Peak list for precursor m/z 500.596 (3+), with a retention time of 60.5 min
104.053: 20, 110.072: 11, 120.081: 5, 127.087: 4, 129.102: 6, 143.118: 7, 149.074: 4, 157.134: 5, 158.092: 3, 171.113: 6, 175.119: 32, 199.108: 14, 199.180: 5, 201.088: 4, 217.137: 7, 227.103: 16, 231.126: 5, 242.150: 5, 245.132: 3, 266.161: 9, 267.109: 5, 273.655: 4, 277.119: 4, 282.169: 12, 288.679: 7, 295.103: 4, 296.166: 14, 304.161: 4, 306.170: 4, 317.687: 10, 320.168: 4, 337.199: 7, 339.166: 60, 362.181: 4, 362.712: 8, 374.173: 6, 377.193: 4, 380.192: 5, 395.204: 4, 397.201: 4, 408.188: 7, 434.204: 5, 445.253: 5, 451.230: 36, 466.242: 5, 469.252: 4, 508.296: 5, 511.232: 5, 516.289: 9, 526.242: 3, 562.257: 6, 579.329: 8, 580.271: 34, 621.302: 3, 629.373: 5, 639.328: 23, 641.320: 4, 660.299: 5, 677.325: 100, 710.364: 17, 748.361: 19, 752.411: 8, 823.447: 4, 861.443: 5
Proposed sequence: KHEIMIAPEFER (0.99)
PTMs: none
Theoretical neutral mass: 1498.7602 Da
Intensity explained: 70%
Bonds covered: 9 of 11
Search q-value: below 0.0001
Species: Chlamydomonas reinhardtii
Residues the ladder does not order: K1-H2, I4-M5
Identified fragments: y5 677.325, y5(2+) 339.166, y3 451.230, y4 580.271, y1 175.119, b5 639.328, imm. M 104.053, y6 748.361, internal PE 227.103, internal PE-CO 199.108, imm. H 110.072, b2 266.161, b6 752.411, internal IM-CO 217.137, internal EIM 374.173, y4-H2O 562.257, y7 861.443, internal HE 267.109, y5-NH3 660.299, imm. F 120.081, internal HEI 380.192, y3-NH3 434.204, internal HEIM 511.232, b3-H2O 377.193, b5(2+) 320.168, internal HEI-H2O 362.181, internal EF 277.119, b7 823.447, b3 395.204, y2 304.161, y1-NH3 158.092, internal IM 245.132

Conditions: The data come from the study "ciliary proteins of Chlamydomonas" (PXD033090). The sample originates from Chlamydomonas reinhardtii. The sample: strain: 21gr (CC-1690, mt+); genotype: wild type; material: cilia. Proteolysis was carried out with trypsin. Fragmentation was carried out by HCD, with Q Exactive HF as the instrument.